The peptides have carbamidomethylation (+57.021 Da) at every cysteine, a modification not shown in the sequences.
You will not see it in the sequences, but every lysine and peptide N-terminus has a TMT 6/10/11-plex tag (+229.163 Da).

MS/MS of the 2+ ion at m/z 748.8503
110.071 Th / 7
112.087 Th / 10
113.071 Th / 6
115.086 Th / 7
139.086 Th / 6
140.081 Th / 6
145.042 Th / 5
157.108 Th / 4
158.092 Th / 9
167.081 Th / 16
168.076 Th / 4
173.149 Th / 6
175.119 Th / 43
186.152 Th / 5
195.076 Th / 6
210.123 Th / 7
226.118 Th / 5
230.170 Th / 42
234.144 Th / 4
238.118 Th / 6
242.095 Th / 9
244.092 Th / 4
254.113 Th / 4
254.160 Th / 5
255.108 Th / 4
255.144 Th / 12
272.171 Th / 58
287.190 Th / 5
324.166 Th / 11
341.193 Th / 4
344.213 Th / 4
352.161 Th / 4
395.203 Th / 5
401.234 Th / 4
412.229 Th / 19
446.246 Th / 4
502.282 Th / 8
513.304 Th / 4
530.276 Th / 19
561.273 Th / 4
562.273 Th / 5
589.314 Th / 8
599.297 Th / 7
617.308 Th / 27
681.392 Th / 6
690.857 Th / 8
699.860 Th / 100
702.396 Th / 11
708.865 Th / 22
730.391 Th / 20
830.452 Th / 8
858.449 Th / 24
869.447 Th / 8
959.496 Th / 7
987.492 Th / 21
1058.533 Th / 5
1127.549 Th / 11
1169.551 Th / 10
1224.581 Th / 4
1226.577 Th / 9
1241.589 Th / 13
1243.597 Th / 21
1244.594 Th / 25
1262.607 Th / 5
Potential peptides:
- GGGESLQEAS[Phospho]PR, secure
Modified residues: phosphorylation on S10; Elemental formula: C55[13C]4H99N17[15N]O25P; Monoisotopic mass: 1495.6871 Da; Backbone bonds with an ion: 11 of 11; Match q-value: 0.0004; From protein: Isoform 5 of RNA-binding protein 10 (RBM10, P98175-5); Measured neutral mass: 1495.686 Da; Residues whose order the peaks leave open: none
Assigned peaks: imm(R-NH3) (112.087); y1-H2O (157.108); y1-NH3 (158.092); y1 (175.119); tag ion (230.170); internal GGE (244.092); y2-H2O (254.160); y2-NH3 (255.144); y2 (272.171); b1 (287.190); y3-H3PO4 (341.193); b2 (344.213); b3 (401.234); y4-H3PO4 (412.229); a4 (502.282); b4 (530.276); a5 (589.314); b5-H2O (599.297); b5 (617.308); parent-H3PO4++ (699.860); a6 (702.396); b6 (730.391); a7 (830.452); b7 (858.449); y8-H3PO4 (869.447); a8 (959.496); b8 (987.492); b9 (1058.533); b10-H3PO4 (1127.549)

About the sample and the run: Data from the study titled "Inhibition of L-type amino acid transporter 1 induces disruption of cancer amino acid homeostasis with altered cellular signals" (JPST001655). The specimen is from Homo sapiens. Experimental condition: material: biliary tract cancer cells; strain: KKU-100; time: 15 min; extract: Fe(III)-IMAC phosphopeptide enrichment. For digestion, trypsin was used. Run on Q Exactive.